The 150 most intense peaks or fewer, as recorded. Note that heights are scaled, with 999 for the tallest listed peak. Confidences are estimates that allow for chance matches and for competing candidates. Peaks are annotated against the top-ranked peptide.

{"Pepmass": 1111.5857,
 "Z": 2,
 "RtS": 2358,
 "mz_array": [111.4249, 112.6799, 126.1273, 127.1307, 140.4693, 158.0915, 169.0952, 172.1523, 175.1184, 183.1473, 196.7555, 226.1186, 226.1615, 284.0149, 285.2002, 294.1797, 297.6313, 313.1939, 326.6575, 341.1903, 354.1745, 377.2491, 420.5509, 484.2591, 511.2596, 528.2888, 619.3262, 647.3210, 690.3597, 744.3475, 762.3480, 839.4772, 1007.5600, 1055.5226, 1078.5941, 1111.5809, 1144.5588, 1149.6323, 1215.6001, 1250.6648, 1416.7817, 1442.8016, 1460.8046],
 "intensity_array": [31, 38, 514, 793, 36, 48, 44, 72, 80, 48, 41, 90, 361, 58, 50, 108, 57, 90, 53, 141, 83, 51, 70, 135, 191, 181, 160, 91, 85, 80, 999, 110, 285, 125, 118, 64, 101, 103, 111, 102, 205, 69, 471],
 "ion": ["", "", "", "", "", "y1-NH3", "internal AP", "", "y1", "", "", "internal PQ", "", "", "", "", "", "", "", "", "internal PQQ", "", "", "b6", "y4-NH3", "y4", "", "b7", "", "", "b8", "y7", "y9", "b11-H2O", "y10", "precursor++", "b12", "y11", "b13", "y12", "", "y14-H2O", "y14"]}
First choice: PKSGGGYDPLTAAPAPITPQQR (prob. 0.90)
Elemental formula: C98H156N28O31
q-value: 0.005
Protein: Aspartate--tRNA(Asp/Asn) ligase (aspS, A0AA45R6E3)
Location: 556-577
Specificity: one end was not made by the enzyme
Residues whose order the peaks leave open: P1-G6, P9-L10, P14-A15, P16-T18, P19-Q21

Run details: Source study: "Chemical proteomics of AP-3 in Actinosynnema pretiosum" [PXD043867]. The sample originates from Actinosynnema pretiosum. The study asks which proteins of the ansamitocin P-3 (AP-3) producer Actinosynnema pretiosum bind its own product. Cell lysates were photo-crosslinked with an AP-3-derived diazirine-alkyne probe (QG-YNE) or a control probe lacking AP-3 (dead-YNE), enriched on streptavidin, and compared by TMT 2-plex in three assays with different UV exposure times. The sample: strain: ATCC 31280; material: mycelium cell lysate; genotype: wild type; extract: photoaffinity probe pull-down, streptavidin enrichment; tmt mix: dead-YNE control probe (126) and QG-YNE AP-3 probe (127). The peptides result from digestion with trypsin. Setup: Orbitrap Fusion Lumos, HCD.